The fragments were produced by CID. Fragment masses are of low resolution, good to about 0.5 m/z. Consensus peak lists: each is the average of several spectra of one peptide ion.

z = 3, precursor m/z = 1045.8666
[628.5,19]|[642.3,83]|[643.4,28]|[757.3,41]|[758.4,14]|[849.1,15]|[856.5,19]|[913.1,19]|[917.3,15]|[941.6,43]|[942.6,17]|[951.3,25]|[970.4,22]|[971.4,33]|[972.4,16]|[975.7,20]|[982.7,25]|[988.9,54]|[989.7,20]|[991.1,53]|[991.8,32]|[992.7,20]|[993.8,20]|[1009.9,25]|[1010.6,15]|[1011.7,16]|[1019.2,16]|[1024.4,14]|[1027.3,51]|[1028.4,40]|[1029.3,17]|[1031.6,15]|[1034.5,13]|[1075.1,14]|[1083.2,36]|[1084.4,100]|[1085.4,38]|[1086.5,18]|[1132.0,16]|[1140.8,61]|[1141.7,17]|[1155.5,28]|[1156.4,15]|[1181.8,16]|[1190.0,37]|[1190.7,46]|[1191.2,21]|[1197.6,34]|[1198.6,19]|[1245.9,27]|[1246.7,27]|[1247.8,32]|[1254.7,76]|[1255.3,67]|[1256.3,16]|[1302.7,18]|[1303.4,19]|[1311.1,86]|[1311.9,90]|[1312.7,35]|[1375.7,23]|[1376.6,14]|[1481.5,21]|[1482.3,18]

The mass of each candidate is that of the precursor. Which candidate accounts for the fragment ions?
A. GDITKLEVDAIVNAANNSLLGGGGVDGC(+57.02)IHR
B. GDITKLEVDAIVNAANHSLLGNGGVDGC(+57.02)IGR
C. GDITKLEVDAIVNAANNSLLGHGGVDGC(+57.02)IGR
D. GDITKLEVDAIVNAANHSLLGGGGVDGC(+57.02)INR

A - GDITKLEVDAIVNAANNSLLGGGGVDGC(+57.02)IHR.

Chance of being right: 99%
Fragment matches:
- 642.3: y_5
- 970.4: y_9
- 1027.3: y_10
- 1084.4: y_11
- 1197.6: y_12
- 849.1: y_17^2+
- 941.6: y_19^2+
- 991.1: y_20^2+
- 1083.2: y_22^2+
- 1311.1: y_26^2+
- 917.3: y_27^3+
- 988.9: y_29^3+
- 971.4: b_9
- 1155.5: b_11
- 1247.8: b_26^2+
- 1481.5: b_30^2+
- 1024.4: b_10-18
- 757.3: y_6 or b_7
- 856.5: b_8 or y_7
- 1140.8: b_24^2+ or y_23^2+
- 1190.0: y_24^2+ or b_25^2+
- 1254.7: b_12 or y_25^2+
- 643.4: y_5 13C
- 972.4: b_9 13C
- 1028.4: y_10 13C
- 1085.4: y_11 13C
- 1156.4: b_11 13C
- 1198.6: y_12 13C